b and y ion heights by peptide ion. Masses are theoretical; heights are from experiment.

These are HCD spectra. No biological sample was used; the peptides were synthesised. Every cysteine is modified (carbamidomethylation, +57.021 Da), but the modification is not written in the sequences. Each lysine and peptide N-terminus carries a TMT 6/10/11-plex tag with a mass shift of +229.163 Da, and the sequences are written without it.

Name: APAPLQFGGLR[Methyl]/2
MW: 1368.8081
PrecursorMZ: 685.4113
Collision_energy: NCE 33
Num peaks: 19
189.1346 16 y1
301.2073 100 b1
359.2401 1 y3
398.2601 5 b2
416.2616 2 y4
451.2664 10 y8(2+)
469.2972 17 b3
535.3113 5 y10(2+)
563.3300 3 y5
679.4340 7 b5
691.3886 5 y6
804.4727 2 y7
807.4926 8 b6
901.5254 13 y8
954.5610 2 b7
972.5625 3 y9
1068.6040 4 b9
1069.6152 70 y10
1181.6880 5 b10

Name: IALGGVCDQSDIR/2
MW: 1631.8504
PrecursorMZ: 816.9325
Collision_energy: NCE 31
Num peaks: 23
175.1190 16 y1
288.2030 100 y2
343.2543 36 b1
403.2299 1 y3
414.2914 31 b2
527.3754 18 b3
584.3969 7 b4
618.3206 31 y5
641.4184 8 b5
733.3475 1 y6
740.4868 15 b6
893.3782 5 y7
900.5175 5 b7
992.4466 2 y8
1015.5444 26 b8
1049.4680 6 y9
1106.4895 22 y10
1143.6029 4 b9
1219.5736 14 y11
1230.6350 2 b10
1290.6107 33 y12
1345.6620 40 b11
1458.7460 5 b12

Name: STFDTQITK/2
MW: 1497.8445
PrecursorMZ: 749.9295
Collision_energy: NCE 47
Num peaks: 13
317.2022 71 b1
376.2757 53 y1
418.2499 45 b2
477.3234 50 y2
565.3184 20 b3
590.4075 16 y3
680.3453 100 b4
718.4661 5 y4
781.3929 21 b5
819.5137 8 y5
909.4515 19 b6
934.5406 3 y6
1022.5356 2 b7

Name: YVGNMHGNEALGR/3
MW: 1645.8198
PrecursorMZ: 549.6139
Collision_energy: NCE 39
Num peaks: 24
175.1190 16 y1
232.1404 6 y2
345.2245 5 y3
393.2336 19 b1
416.2616 20 y4
427.2174 23 y8(2+)
466.2365 7 b6(2+)
492.3019 16 b2
492.7376 1 y9(2+)
494.7473 8 b7(2+)
545.3042 11 y5
549.3234 26 b3
551.7687 7 b8(2+)
578.2698 2 y11(2+)
616.2900 11 b9(2+)
627.8040 2 y12(2+)
651.8085 6 b10(2+)
659.3471 20 y6
663.3663 100 b4
716.3686 96 y7
794.4068 45 b5
853.4275 18 y8
984.4680 2 y9
1155.5323 2 y11

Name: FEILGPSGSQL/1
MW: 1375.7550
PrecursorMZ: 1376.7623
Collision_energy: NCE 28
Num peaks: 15
377.2386 7 b1
506.2812 27 b2
588.2988 17 y6
619.3653 50 b3
645.3203 22 y7
732.4493 100 b4
758.4043 15 y8
789.4708 52 b5
871.4883 5 y9
886.5236 2 b6
973.5556 13 b7
1000.5309 3 y10
1030.5770 9 b8
1117.6091 15 b9
1245.6677 20 b10

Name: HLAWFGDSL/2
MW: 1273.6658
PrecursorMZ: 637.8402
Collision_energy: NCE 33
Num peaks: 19
132.1019 9 y1
219.1339 35 y2
334.1609 7 y3
367.2291 24 b1
369.2184 38 b4(2+)
391.1823 4 y4
442.7527 19 b5(2+)
471.2634 21 b6(2+)
480.3132 32 b2
528.7769 40 b7(2+)
538.2507 9 y5
551.3503 100 b3
572.2928 11 b8(2+)
724.3301 2 y6
737.4296 57 b4
884.4980 17 b5
941.5195 8 b6
1056.5464 14 b7
1143.5785 2 b8

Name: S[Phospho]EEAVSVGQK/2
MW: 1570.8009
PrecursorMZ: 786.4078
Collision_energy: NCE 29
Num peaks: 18
376.2757 50 y1
397.1686 33 b1
504.3343 15 y2
526.2112 9 b2
561.3558 90 y3
655.2538 32 b3
660.4242 29 y4
726.2909 30 b4
747.4562 100 y5
825.3593 44 b5
846.5247 36 y6
912.3913 3 b6
917.5618 34 y7
1011.4597 4 b7
1046.6044 19 y8
1068.4812 3 b8
1175.6470 22 y9
1196.5398 3 b9

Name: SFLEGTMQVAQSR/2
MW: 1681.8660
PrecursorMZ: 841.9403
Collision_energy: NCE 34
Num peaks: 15
175.1190 60 y1
262.1510 20 y2
317.2022 100 b1
461.2467 40 y4
464.2707 100 b2
577.3547 60 b3
706.3973 80 b4
763.4188 20 b5
864.4664 40 b6
977.4833 80 y9
995.5070 20 b7
1106.5259 40 y10
1123.5656 40 b8
1219.6100 40 y11
1366.6783 20 y12

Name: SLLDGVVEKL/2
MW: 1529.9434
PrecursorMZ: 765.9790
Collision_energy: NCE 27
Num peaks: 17
317.2022 13 b1
430.2863 19 b2
489.3598 21 y2
543.3704 20 b3
618.4024 11 y3
658.3973 100 b4
700.4317 41 b9(2+)
715.4188 5 b5
717.4708 19 y4
814.4872 16 b6
816.5392 3 y5
873.5607 72 y6
913.5556 9 b7
988.5876 14 y7
1042.5981 11 b8
1101.6716 8 y8
1214.7557 4 y9

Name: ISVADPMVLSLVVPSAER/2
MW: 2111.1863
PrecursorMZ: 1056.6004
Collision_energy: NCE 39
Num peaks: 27
175.1190 16 y1
343.2543 33 b1
375.1987 3 y3
430.2863 35 b2
462.2307 1 y4
529.3547 22 b3
559.2834 24 y5
600.3918 15 b4
658.3519 8 y6
715.4188 89 b5
757.4203 5 y7
812.4716 2 b6
870.5043 4 y8
943.5120 13 b7
957.5364 8 y9
1042.5804 6 b8
1070.6205 8 y10
1155.6646 3 b9
1169.6888 5 y11
1242.6965 3 b10
1300.7294 3 y12
1355.7806 3 b11
1397.7821 100 y13
1454.8490 2 b12
1512.8091 5 y14
1583.8462 6 y15
1769.9467 5 y17

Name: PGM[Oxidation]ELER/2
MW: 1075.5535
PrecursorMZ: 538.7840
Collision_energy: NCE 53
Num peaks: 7
175.1190 100 y1
304.1616 9 y2
384.2444 27 b2
417.2456 18 y3
531.2798 5 b3
546.2882 11 y4
660.3224 3 b4